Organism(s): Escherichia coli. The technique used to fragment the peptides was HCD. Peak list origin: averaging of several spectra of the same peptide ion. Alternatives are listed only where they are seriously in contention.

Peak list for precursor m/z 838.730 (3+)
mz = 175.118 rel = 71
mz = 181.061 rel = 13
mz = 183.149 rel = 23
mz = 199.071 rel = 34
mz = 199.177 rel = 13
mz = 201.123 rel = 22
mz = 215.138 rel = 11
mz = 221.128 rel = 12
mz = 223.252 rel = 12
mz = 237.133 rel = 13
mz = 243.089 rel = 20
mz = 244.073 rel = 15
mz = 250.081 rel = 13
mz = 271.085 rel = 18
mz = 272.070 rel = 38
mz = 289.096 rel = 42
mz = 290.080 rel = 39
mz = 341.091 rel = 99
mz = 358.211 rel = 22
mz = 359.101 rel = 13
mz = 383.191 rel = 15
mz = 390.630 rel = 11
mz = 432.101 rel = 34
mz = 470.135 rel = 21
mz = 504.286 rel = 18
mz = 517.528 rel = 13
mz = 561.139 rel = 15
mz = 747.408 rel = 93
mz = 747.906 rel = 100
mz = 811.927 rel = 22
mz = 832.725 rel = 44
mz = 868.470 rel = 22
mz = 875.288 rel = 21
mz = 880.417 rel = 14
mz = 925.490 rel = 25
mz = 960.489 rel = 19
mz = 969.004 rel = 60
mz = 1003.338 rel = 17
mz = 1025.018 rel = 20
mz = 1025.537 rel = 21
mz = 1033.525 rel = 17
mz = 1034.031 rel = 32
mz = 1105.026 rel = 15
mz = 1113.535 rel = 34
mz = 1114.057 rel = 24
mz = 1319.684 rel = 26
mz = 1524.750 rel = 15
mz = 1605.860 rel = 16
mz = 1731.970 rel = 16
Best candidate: QC[Carbamidomethyl]C[Carbamidomethyl]ESNLEPLFEGYIETLRR
P(correct): 0.90
Modified residues: carbamidomethylation on C2 and carbamidomethylation on C3; Calculated mass: 2513.1679 Da; Matched intensity: 62%; Bond coverage: 9 of 19
Fragment assignments: 175.118 = y1+, 215.138 = int(TL), 271.085 = b2-H2O+, 272.070 = b2-NH3+, 289.096 = b2+, 290.080 = int(C[Carbamidomethyl]E), 358.211 = int(PLF), 432.101 = b3-NH3+, 504.286 = y8++, 561.139 = b4-NH3+, 747.408 = y12++, 747.906 = y12++ iso1, 811.927 = y13++, 832.725 = precursor-H2O+++, 868.470 = y14++, 925.490 = y15++, 960.489 = y16-NH3++, 969.004 = y16++, 1025.018 = y17-NH3++, 1025.537 = y17-NH3++ iso1, 1033.525 = y17++, 1034.031 = y17++ iso1, 1105.026 = y18-NH3++, 1113.535 = y18++